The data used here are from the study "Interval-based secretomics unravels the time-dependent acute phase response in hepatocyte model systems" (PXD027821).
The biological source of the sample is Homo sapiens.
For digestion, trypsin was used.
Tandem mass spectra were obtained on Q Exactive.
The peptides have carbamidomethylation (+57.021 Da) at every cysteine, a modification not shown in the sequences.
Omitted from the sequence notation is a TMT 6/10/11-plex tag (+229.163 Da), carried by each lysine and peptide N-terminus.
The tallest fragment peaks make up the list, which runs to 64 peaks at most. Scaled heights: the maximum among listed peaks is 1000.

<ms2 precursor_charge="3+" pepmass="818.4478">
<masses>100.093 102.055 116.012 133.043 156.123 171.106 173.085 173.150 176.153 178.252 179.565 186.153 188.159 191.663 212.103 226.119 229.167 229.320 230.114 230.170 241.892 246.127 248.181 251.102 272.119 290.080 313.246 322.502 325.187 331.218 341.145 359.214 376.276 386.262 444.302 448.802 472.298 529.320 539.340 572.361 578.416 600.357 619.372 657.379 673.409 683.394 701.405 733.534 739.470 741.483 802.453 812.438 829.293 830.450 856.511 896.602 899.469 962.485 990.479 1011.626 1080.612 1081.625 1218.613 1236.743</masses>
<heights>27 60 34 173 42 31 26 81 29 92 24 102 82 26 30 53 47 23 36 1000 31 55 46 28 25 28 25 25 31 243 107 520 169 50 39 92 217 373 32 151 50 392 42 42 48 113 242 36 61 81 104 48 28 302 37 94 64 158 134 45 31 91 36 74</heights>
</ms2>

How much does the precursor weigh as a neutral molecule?
Subtract 1.00728 from the m/z and multiply the result by 3: 2452.322 Da.

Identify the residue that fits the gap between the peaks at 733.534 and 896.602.
The gap equals 163.068 and corresponds to tyrosine (Y), which has a residue mass of 163.063.

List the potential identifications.
1) ELGATECINPQDYKK 0.99

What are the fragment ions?
230.170 → tag ion
359.214 → b1
600.357 → b4
529.320 → b3
830.450 → b6
331.218 → a1
701.405 → b5
472.298 → b2
133.043 → C(cam) immonium
376.276 → y1
962.485 → a7
572.361 → a4
990.479 → b7
683.394 → b5-H2O
341.145 → internal-PQD
802.453 → a6
896.602 → y3
448.802 → y3 2+
1236.743 → y6
102.055 → E immonium
226.119 → internal-PQ
673.409 → a5
1011.626 → y4
444.302 → a2
733.534 → y2
230.114 → internal-GAT
325.187 → internal-INP
212.103 → internal-NP
290.080 → internal-EC

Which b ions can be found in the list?
b1, b2, b3, b4, b5, b6 and b7.